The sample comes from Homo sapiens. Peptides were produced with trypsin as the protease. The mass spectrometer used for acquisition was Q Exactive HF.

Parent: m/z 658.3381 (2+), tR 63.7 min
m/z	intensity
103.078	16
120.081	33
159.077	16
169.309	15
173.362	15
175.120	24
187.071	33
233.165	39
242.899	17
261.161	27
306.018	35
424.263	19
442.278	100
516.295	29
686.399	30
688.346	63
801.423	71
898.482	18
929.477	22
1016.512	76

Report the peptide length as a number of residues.
12 residues.

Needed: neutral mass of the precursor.
1314.662 Da. Working: subtract the proton mass 1.00728 from the m/z, then multiply by 2.

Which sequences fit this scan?
- DALSQLMN(+0.98)GPIR (confidence 98%)

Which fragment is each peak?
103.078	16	none
120.081	33	none
159.077	16	a(2)
169.309	15	none
173.362	15	none
175.120	24	y(1)
187.071	33	b(2)
233.165	39	none
242.899	17	none
261.161	27	none
306.018	35	none
424.263	19	none
442.278	100	y(4)
516.295	29	none
686.399	30	none
688.346	63	y(6)
801.423	71	y(7)
898.482	18	none
929.477	22	y(8)
1016.512	76	y(9)

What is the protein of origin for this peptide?
Retinoid-inducible serine carboxypeptidase (SCPEP1, Q9HB40), residues 307 to 318.

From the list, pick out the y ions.
y1, y4, y6, y7, y8 and y9.